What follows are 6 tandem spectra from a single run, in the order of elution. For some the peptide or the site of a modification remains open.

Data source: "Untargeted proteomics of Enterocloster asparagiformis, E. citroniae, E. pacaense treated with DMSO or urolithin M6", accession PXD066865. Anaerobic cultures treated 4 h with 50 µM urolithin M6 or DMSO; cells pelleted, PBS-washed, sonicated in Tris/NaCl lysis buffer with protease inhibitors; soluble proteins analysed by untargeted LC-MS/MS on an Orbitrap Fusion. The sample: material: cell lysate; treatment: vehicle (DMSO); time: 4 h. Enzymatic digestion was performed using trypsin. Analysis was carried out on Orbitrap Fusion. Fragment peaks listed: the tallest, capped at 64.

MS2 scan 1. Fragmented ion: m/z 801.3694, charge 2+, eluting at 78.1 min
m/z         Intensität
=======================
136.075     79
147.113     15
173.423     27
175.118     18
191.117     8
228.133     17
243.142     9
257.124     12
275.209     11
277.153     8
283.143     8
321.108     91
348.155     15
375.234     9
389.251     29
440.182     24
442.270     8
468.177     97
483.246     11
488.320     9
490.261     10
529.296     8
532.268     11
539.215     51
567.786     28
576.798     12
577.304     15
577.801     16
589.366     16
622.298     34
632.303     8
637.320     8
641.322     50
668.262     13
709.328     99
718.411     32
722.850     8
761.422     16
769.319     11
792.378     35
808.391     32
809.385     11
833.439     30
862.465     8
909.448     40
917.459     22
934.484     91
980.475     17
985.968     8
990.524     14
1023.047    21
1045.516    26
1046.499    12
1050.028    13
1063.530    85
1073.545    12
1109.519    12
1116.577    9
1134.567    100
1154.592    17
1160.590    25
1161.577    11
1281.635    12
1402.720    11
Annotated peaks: y1 (147.113), y2 (275.209), y3 (389.251), y4 (488.320), y5 (589.366), y6 (718.411), y7 (833.439), y8 (934.484), y9 (1063.530), y9++ (532.268), y10 (1134.567), y10++ (567.786), y11 (1281.635), y11++ (641.322), y12++ (722.850), b2 (321.108), b3 (468.177), b4 (539.215), b5 (668.262), y8-NH3 (917.459), y9-H2O (1045.516), y9-NH3 (1046.499), a3 (440.182), int. FAE (348.155), Imm-Y (136.075)
Candidate: [Formyl]-EYFAETDETVNKK
Probability: 90%
Mods: formylation on the N-terminus | Theoretical neutral mass: 1600.7257 Da | Matched intensity: 59% | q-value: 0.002 | Order taken from the database: none

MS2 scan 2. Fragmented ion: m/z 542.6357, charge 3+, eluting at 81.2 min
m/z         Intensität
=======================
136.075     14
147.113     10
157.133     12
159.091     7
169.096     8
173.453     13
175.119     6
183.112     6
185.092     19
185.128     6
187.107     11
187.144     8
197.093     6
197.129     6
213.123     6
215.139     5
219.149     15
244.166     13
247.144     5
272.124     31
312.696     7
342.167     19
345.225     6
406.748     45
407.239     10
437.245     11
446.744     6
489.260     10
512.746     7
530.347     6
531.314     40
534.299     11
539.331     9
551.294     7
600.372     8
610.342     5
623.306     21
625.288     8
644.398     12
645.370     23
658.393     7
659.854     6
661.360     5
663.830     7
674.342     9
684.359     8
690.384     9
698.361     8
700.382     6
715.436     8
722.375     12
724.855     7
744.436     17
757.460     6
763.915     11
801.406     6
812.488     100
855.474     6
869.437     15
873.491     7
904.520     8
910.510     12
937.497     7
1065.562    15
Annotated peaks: y1 (147.113), y2 (244.166), y5 (623.306), y6 (722.375), y7 (869.437), y9 (1065.562), y11++ (690.384), y12++ (763.915), b2 (247.144), b5 (658.393), b6 (757.460), b7 (904.520), b10++ (610.342), a2 (219.149), Imm-Y (136.075)
Candidate: VFKK[Carboxymethyl]PVFVTDYPK
Probability: 40%
Lower-ranked matches: VFK[Carboxymethyl]KPVFVTDYPK (confidence 35%)
Positional isomers that this scan does not fully resolve.

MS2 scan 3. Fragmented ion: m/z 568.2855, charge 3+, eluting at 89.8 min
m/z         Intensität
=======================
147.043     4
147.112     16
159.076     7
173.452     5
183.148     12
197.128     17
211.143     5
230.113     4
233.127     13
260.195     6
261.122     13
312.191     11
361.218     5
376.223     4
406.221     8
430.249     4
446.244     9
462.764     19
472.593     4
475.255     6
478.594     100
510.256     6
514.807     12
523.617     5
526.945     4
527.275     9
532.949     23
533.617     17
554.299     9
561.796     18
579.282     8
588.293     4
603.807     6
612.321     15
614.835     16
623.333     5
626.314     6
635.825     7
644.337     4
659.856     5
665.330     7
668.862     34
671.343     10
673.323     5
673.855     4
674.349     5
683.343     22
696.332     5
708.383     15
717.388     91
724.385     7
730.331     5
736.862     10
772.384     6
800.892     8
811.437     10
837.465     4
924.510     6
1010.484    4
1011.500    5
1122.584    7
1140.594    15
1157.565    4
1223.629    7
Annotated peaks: y3 (361.218), y6 (696.332), y9 (1010.484), y10 (1157.565), y10++ (579.282), y11++ (635.825), y12++ (671.343), y13++ (736.862), y14++ (772.384), y15++ (800.892), b2 (159.076), b3 (230.113)
Candidate: TGAMALFGEKYGDSVR isolated at M+1
Probability: 90%
Mods: none | Theoretical neutral mass: 1700.8192 Da | Matched intensity: 10% | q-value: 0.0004 | Order taken from the database: G8-K10, Y11-D13, S14-R16

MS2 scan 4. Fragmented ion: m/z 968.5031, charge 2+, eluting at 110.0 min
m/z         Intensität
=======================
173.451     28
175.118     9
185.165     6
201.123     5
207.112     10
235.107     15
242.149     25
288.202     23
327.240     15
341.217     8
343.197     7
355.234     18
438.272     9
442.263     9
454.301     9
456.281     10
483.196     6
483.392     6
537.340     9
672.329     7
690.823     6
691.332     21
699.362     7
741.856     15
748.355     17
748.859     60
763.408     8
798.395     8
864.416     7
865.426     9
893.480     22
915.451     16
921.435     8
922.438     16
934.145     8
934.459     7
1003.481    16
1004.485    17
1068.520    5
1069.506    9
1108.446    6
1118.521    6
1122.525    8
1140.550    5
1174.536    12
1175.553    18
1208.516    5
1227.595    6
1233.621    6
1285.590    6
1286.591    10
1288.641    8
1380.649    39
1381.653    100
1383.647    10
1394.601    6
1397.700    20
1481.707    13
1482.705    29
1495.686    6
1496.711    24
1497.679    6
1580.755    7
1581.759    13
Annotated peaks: y1 (175.118), y8 (864.416), y9 (921.435), y10 (1068.520), y14 (1380.649), y14++ (690.823), y15 (1481.707), y16 (1580.755), b3 (242.149), b4 (355.234), b5 (454.301), y11-NH3 (1122.525), b6-H2O (537.340), a4 (327.240), y8 13C (865.426), y9 13C (922.438), y14 13C (1381.653), y15 13C (1482.705), y16 13C (1581.759)
Candidate: AGLIVTPGSAFGPSGEGYVR isolated at M+1
Probability: 90%
Mods: none | Theoretical neutral mass: 1933.9898 Da | Matched intensity: 39% | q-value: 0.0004 | Order taken from the database: A1-L3, P7-A10, P13-V19

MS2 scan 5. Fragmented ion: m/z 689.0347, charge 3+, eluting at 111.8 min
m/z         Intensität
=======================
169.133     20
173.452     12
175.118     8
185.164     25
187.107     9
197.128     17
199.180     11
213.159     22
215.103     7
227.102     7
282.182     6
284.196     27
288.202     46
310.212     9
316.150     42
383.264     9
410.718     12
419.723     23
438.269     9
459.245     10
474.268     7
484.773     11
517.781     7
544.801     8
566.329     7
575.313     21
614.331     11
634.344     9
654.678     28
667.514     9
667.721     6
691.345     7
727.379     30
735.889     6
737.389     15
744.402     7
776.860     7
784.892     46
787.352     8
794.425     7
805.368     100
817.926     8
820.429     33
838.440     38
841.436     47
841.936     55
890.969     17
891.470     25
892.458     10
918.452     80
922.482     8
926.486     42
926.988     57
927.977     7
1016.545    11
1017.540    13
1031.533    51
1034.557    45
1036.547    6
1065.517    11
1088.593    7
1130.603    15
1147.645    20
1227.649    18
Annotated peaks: y1 (175.118), y2 (288.202), y4 (474.268), y5 (575.313), y7 (805.368), y8 (918.452), y9 (1031.533), y10 (1130.603), y11 (1227.649), y11++ (614.331), y18++ (892.458), b3 (282.182), b5 (438.269), b7 (566.329), b9 (737.389), b10 (838.440), b12 (1034.557), b13 (1147.645), y7-H2O (787.352), b10-H2O (820.429), b12-H2O (1016.545), b12-NH3 (1017.540), int. PV-CO (169.133), int. VI-CO (185.164), int. PV (197.128), int. VI (213.159), int. PVI (310.212)
Candidate: PALGVGAGNTPVIIDDTADIR
Probability: 99%
Mods: none | Theoretical neutral mass: 2064.0851 Da | Matched intensity: 51% | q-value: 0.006 | Order taken from the database: P1-L3, G4-V5, G6-A7, G8-N9, A18-D19

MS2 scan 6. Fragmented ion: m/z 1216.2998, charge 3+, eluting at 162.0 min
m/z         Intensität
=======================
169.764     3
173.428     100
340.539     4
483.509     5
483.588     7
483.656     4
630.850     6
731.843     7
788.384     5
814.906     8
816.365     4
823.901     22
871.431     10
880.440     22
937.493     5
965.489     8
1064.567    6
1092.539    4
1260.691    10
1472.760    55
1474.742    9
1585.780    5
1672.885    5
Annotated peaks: y8 (965.489), y9 (1064.567), y11 (1260.691), y11++ (630.850), y13 (1472.760), y15 (1672.885), b14++ (731.843), b15++ (788.384), b16++ (823.901), b17++ (880.440), b16-H2O++ (814.906), b17-H2O++ (871.431)
Candidate: ATLDTIEGGEMTKDLALITSLPDPVVLNSEDFIK isolated at M+1
Probability: 90%
Mods: none | Theoretical neutral mass: 3644.8747 Da | Matched intensity: 52% | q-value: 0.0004 | Order taken from the database: A1-D14, I18-T19, S20-L21, P22-D23, P24-V25, L27-K34